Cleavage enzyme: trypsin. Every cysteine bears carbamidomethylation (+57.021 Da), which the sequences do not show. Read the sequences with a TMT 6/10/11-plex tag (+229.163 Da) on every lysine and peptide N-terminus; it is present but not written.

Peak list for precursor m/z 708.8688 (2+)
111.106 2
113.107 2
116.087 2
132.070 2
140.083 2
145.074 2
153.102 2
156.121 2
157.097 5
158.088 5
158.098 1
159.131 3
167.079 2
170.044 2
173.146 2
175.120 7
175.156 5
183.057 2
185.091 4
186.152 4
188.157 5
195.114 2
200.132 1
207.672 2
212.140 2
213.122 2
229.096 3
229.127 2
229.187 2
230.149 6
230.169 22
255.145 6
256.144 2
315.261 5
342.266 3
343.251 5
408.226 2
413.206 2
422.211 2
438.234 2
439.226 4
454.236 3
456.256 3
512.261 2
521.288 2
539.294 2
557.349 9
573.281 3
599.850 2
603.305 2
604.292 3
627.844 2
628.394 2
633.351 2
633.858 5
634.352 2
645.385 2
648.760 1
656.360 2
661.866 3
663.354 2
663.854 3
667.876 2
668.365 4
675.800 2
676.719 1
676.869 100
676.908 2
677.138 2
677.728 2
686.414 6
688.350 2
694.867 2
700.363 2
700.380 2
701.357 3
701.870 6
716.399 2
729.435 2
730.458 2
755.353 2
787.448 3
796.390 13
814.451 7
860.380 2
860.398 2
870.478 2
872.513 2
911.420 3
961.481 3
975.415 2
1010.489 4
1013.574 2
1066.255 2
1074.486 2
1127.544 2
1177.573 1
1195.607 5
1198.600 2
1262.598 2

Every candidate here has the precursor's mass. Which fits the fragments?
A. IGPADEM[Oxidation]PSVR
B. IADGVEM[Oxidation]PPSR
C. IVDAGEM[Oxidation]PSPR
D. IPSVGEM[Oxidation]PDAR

C fits best.

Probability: 99%
Annotation:
m/z 175.12: y(1)+
m/z 456.26: y(4)+
m/z 860.40: y(8)+
m/z 975.42: y(9)+
m/z 1074.49: y(10)+
m/z 343.25: b(1)+
m/z 557.35: b(3)+
m/z 628.39: b(4)+
m/z 814.45: b(6)+
m/z 961.48: b(7)+
m/z 255.15: y(2)-NH3+
m/z 439.23: y(4)-NH3+
m/z 539.29: y(5)-CH4SO+
m/z 796.39: y(8)-CH4SO+
m/z 911.42: y(9)-CH4SO+
m/z 1010.49: y(10)-CH4SO+
m/z 1127.54: b(9)-H2O+
m/z 315.26: a(1)+
m/z 676.87: prec-CH4SO++
m/z 700.36: prec-NH3++
m/z 230.17: tag ion